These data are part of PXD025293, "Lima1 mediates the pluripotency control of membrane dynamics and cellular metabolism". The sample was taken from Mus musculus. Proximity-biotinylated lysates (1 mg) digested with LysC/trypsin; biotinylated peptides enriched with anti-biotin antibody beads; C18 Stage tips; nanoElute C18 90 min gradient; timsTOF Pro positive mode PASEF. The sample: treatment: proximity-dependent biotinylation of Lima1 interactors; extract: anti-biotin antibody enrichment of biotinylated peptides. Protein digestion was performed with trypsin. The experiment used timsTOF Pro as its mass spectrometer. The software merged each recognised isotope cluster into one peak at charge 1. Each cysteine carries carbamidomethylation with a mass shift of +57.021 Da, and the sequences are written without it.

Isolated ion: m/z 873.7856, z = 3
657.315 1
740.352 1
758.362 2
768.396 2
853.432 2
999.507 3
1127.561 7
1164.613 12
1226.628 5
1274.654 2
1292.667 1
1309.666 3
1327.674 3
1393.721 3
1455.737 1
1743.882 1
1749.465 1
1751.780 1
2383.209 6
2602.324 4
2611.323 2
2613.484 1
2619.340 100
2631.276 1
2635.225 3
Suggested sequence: HVFSWTLQQVTQPWLNQHLEK
P(correct): 0.90
Formula: C122H179N33O32
Calculated mass: 2618.3394 Da
Explained intensity: 91%
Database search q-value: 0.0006
Protein match: TELO2-interacting protein 2 (Tti2, Q8BGV4)
Residues: 228-248
Organism: Mus musculus
Observed mass: 2618.335 Da
Assignments: y6 (768.40), y9 (1164.61), y10 (1292.67), y11 (1393.72), y19 (2383.21), b5 (657.32), b6 (758.36), b8 (999.51), b9 (1127.56), b10 (1226.63), b11 (1327.67), b12 (1455.74), y10-H2O (1274.65), b6-H2O (740.35), b7-H2O (853.43), b11-H2O (1309.67), p (2619.34)